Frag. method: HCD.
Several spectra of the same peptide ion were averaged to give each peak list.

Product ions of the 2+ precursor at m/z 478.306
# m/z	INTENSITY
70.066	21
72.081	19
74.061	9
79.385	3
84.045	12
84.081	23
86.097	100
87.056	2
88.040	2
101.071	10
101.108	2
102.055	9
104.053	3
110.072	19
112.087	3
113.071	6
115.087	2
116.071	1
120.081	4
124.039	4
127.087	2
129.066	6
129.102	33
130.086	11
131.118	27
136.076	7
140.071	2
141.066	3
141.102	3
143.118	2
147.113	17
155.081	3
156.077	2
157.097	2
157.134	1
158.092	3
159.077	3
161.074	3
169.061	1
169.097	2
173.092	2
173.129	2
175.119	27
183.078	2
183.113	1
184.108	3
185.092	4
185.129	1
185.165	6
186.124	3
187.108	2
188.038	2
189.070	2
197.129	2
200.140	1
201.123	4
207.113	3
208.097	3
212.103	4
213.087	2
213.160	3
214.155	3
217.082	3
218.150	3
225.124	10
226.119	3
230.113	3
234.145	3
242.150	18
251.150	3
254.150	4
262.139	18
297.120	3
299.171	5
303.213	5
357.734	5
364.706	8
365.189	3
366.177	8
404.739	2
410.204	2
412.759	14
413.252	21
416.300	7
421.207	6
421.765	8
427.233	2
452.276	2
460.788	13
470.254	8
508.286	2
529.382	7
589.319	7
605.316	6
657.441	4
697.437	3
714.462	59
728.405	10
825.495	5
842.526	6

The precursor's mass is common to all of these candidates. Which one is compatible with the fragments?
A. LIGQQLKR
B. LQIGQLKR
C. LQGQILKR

C - LQGQILKR.

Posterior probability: 99%
Matched peaks:
175.119: y1+
303.213: y2+
416.300: y3+
529.382: y4+
657.441: y5+
714.462: y6+
357.734: y6++
842.526: y7+
421.765: y7++
242.150: b2+
299.171: b3+
427.233: b4+
158.092: y1-NH3+
697.437: y6-NH3+
825.495: y7-NH3+
413.252: y7-NH3++
225.124: b2-NH3+
410.204: b4-NH3+
214.155: a2+
84.045: imm. Q-NH3
84.081: imm. K-NH3
86.097: imm. L/I
101.071: imm. Q
101.108: imm. K
112.087: imm. R-NH3